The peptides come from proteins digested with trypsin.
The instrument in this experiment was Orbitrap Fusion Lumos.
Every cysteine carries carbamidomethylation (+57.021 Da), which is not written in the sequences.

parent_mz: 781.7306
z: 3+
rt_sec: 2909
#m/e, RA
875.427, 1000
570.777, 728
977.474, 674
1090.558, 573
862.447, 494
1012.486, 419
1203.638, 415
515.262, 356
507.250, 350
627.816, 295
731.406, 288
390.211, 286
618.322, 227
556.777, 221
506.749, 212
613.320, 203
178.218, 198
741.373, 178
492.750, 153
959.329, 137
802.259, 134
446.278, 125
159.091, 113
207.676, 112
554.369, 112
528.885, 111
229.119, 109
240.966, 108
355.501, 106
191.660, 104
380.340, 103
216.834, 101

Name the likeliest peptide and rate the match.
FRLDEVDHQILDMLIDNTR, almost certain

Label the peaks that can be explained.
229.119 -> LD internal, 390.211 -> y3, 506.749 -> b8^2, 515.262 -> b4-NH3, 570.777 -> b9^2, 618.322 -> y5, 731.406 -> y6, 741.373 -> b12^2, 862.447 -> y7, 875.427 -> b7, 977.474 -> y8, 1012.486 -> b8, 1090.558 -> y9, 1203.638 -> y10

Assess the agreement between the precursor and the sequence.
m/z (calc) = 781.7302; error = +0.5 ppm.

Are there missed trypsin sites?
Cleavage was missed after R2, for a total of 1.

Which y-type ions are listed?
y3, y5, y6, y7, y8, y9 and y10.